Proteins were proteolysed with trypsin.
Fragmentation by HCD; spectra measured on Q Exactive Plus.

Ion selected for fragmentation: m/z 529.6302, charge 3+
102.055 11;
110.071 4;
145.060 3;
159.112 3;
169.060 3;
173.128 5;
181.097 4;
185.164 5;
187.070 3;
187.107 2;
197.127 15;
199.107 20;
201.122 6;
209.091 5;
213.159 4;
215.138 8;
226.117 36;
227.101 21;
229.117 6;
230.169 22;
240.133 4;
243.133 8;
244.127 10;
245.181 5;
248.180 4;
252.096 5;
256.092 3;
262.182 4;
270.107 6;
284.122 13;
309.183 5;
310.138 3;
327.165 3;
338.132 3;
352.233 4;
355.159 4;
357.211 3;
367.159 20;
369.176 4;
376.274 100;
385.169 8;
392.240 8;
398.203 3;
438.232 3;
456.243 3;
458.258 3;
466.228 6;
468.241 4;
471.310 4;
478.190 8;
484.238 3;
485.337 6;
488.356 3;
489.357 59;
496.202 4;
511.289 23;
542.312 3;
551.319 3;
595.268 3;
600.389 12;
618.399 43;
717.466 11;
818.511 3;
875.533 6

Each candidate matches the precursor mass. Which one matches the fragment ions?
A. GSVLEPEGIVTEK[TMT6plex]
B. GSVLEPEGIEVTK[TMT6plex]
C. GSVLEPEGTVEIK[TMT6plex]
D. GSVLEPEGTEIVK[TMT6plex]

Result: C, GSVLEPEGTVEIK[TMT6plex].

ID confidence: secure
Fragment matches:
* 376.274 = y1
* 489.357 = y2
* 618.399 = y3
* 226.117 = b3-H2O
* 230.169 = intact tag
* 227.101 = int EP
* 199.107 = int EP-CO
* 284.122 = int PEG
* 600.389 = y3-H2O
* 102.055 = E immonium
* 717.466 = y4
* 244.127 = b3
* 215.138 = int LE-CO
* 243.133 = int LE
* 385.169 = int PEGT
* 201.122 = int TV
* 229.117 = int VE
* 875.533 = y6
* 209.091 = int EP-H2O
* 185.164 = int VL-CO
* 173.128 = int TV-CO
* 245.181 = y2²⁺
* 468.241 = b5-H2O
* 213.159 = int VL
* 818.511 = y5
* 159.112 = int SV-CO
* 357.211 = b4
* 484.238 = int PEGTV
* 145.060 = b2
* 542.312 = y8-H2O²⁺
* 187.070 = int EG
* 551.319 = y8²⁺
* 169.060 = int EG-H2O
* 187.107 = int SV